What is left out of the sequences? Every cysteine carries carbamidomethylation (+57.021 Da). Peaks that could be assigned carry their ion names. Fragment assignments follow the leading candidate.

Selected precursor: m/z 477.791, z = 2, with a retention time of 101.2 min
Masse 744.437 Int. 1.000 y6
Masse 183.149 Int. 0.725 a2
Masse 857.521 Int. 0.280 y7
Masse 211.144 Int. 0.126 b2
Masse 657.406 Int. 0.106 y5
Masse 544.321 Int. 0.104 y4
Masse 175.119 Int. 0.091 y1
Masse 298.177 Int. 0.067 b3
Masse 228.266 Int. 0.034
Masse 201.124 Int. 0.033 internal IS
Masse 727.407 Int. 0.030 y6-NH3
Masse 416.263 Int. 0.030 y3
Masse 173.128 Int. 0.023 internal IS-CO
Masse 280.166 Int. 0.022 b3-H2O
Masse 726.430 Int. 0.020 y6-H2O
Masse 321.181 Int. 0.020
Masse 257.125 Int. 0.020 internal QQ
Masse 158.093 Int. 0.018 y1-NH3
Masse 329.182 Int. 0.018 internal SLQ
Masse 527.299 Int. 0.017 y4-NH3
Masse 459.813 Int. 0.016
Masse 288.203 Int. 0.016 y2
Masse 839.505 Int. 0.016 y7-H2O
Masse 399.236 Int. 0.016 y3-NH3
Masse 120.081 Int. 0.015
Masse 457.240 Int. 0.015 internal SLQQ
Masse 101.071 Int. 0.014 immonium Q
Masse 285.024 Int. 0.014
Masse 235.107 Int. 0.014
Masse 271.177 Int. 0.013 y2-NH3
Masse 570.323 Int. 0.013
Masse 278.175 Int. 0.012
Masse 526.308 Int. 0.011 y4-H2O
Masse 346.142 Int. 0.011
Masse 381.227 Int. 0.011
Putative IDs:
1. PISLQQLR | firm
Elemental formula: C42H75N13O12; Calculated monoisotopic mass: 953.5658 Da; Backbone bonds with an ion: 7 of 7; Neutral mass: 953.567 Da

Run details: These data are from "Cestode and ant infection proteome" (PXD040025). The biological source of the sample is Temnothorax nylanderi. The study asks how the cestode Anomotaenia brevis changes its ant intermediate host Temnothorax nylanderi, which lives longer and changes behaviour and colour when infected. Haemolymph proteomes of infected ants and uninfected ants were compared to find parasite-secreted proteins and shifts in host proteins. Digested with trypsin. Acquisition details: instrument Q Exactive HF, fragmentation HCD.